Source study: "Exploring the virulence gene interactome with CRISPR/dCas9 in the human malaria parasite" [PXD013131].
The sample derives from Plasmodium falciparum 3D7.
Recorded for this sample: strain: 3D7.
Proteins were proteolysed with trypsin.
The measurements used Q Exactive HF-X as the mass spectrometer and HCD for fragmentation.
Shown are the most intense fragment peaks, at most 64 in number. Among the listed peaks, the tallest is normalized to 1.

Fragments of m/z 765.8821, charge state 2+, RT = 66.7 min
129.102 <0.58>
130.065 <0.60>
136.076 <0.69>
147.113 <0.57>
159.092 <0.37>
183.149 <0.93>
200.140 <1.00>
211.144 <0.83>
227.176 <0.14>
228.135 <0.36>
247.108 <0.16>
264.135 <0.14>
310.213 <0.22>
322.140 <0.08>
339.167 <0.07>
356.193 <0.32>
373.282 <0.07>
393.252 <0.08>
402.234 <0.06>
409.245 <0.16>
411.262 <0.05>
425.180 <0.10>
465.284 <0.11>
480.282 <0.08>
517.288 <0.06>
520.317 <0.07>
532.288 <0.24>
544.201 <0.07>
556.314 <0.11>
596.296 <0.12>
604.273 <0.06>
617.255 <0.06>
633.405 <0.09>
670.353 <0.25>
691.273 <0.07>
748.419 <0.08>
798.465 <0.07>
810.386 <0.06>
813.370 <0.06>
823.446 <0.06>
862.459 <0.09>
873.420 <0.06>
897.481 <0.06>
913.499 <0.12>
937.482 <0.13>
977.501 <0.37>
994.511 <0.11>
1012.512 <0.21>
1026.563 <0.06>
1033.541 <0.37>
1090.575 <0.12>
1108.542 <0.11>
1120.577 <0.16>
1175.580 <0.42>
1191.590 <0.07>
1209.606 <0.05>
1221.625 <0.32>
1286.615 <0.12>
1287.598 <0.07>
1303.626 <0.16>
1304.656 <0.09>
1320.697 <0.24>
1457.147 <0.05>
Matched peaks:
ion	m/z
y1	147.113
y3	409.245
y4	556.314
y5	670.353
y7	897.481
y8	1012.512
y9	1175.580
y10	1303.626
b2	228.135
b3	356.193
y1-18	129.102
y8-18	994.511
y10-17	1286.615
b3-17	339.167
b5-17	617.255
a2	200.140
internal NFY	425.180
immonium Y	136.076
Peptide candidates:
#1 NLQYDNINFYVK (prob. 0.99)
Chemical formula: C71H103N17O21; Theoretical neutral mass: 1529.7514 Da; Intensity explained: 42%; Backbone bonds with an ion: 8 of 11; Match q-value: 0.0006; From protein: Large ribosomal subunit nuclear export factor, putative (PF3D7_1457700, Q8IKQ3); Residues: 153-164; Observed mass: 1529.750 Da; Order taken from the database: N1-L2, N6-I7, Y10-V11